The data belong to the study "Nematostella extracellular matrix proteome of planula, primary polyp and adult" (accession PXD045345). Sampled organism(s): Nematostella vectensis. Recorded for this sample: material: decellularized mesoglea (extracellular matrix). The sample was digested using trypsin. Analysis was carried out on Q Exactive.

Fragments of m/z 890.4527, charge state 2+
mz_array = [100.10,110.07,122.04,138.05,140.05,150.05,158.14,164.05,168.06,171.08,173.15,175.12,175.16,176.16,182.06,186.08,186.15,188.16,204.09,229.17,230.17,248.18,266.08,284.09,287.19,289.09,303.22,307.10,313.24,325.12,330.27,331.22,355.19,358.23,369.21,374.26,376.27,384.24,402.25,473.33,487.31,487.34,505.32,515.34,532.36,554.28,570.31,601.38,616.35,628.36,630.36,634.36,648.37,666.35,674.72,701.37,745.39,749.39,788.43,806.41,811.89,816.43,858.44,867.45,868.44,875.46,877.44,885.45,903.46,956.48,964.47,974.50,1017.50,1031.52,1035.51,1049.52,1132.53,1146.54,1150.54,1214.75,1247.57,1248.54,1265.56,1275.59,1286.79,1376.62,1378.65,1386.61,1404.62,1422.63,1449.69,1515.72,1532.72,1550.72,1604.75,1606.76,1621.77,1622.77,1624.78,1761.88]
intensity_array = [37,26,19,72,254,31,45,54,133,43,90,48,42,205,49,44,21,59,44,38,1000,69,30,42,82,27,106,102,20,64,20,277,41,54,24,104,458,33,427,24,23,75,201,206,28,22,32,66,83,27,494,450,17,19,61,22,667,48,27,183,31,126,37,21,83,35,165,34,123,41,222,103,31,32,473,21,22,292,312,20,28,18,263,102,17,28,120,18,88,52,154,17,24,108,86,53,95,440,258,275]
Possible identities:
* (+229.16)-TAIDDASAGDEEK(+229.16) (confident, 99%)
PTMs: a TMT 6/10/11-plex tag on the N-terminus and a TMT 6/10/11-plex tag on K13 | Chemical formula: C68[13C]8H124N16[15N]2O30 | Monoisotopic mass: 1778.8940 Da | Precursor error: -1.8 ppm | Share of listed intensity explained: 66% | Bond coverage: 12 of 12 | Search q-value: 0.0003 | Protein match: Matrin-type domain-containing protein (NEMVEDRAFT_v1g238693, A7RJ77) | Position in protein: 500-512 | Measured neutral mass: 1778.891 Da | Residues the ladder does not order: none
Peak identities:
376.27: y1
505.32: y2
634.36: y3
749.39: y4
806.41: y5
877.44: y6
964.47: y7
1035.51: y8
1150.54: y9
1265.56: y10
1378.65: y11
1449.69: y12
331.22: b1
402.25: b2
515.34: b3
630.36: b4
745.39: b5
816.43: b6
903.46: b7
974.50: b8
1031.52: b9
1146.54: b10
1275.59: b11
1404.62: b12
487.31: y2-18
616.35: y3-18
1017.50: y8-18
1132.53: y9-18
1248.54: y10-17
384.24: b2-18
885.45: b7-18
956.48: b8-18
1386.61: b12-18
303.22: a1
374.26: a2
487.34: a3
788.43: a6
875.46: a7
230.17: tag ion